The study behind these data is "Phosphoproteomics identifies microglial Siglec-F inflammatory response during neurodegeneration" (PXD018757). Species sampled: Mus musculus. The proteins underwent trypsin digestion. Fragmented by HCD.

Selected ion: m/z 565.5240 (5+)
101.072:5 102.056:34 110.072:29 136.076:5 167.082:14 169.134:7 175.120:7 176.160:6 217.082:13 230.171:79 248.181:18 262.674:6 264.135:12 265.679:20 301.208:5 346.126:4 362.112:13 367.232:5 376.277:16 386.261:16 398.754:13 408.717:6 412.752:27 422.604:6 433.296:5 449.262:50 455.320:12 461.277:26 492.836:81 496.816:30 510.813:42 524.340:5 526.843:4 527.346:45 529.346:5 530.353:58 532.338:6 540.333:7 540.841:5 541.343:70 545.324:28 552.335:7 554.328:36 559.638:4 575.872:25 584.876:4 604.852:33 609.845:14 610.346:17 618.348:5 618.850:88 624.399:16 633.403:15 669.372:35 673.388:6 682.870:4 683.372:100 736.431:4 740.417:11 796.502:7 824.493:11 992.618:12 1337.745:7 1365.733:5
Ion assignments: [(376.277, "y1"), (433.296, "y2"), (530.353, "y3"), (265.679, "y3^2"), (492.836, "y5^2"), (673.388, "y8^2"), (449.262, "y8^3"), (301.208, "b1"), (824.493, "b6"), (412.752, "b6^2"), (461.277, "b7^2"), (510.813, "b8^2"), (554.328, "b9^2"), (618.850, "b10^2"), (1365.733, "b11"), (683.372, "b11^2"), (527.346, "y6-H3PO4^2"), (575.872, "y7-H3PO4^2"), (624.399, "y8-H3PO4^2"), (736.431, "b5-NH3"), (545.324, "b9-H2O^2"), (609.845, "b10-H2O^2"), (796.502, "a6"), (1337.745, "a11"), (217.082, "internal SE"), (346.126, "internal SEE"), (362.112, "internal PPS(+79.97)"), (455.320, "internal PK(+229.16)"), (101.072, "imm Q"), (102.056, "imm E"), (230.171, "whole tag"), (610.346, "b10-H2O^2+i")]
Peptide: (+229.16)-ARPAQAPVSEELPPS(+79.97)PK(+229.16)PGK(+229.16)
Probability correct: 99%
Runners-up: n/a
Theoretical neutral mass: 2822.5664 Da
Precursor error: +6.1 ppm
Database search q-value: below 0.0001
Measured neutral mass: 2822.584 Da